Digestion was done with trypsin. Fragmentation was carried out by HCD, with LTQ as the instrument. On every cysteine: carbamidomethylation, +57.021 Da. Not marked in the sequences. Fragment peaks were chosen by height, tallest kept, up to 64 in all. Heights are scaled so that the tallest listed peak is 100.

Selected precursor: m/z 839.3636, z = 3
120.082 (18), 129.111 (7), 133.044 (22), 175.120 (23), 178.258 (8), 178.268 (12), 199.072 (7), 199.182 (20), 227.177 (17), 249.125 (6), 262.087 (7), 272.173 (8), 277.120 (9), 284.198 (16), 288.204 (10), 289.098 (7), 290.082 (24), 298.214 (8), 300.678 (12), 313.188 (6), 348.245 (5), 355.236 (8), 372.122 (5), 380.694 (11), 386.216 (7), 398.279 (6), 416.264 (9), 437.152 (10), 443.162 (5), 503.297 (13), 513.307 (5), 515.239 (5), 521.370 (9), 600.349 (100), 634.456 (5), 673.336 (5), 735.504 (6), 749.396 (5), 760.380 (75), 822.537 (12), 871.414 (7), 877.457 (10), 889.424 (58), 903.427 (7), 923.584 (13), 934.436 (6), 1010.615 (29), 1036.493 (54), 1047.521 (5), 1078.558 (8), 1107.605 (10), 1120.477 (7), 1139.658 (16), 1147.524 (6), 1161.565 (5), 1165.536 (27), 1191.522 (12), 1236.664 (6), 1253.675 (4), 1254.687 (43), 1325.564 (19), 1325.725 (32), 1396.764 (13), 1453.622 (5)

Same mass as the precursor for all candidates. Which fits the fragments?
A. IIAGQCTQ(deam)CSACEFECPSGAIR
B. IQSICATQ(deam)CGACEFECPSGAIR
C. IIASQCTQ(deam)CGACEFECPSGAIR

It's C: IIASQCTQ(deam)CGACEFECPSGAIR. Count the b and y ions that match: 17 for A, 17 for B and 20 for C.

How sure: 95%
Peak annotations: 120.082 imm. F | 133.044 imm. C(cam) | 175.120 y1 | 199.182 a2 | 227.177 b2 | 249.125 internal EF-CO | 262.087 internal CT | 277.120 internal EF | 288.204 y2 | 289.098 internal QC | 290.082 internal Q(deam)C | 298.214 b3 | 300.678 y6++ | 380.694 y7++ | 416.264 y4 | 437.152 internal CEF | 503.297 y5 | 513.307 b5 | 600.349 y6 | 673.336 b6 | 760.380 y7 | 871.414 y8-H2O | 889.424 y8 | 903.427 b8 | 1036.493 y9 | 1120.477 b10 | 1147.524 y10-H2O | 1165.536 y10 | 1191.522 b11 | 1325.564 y11 | 1453.622 y13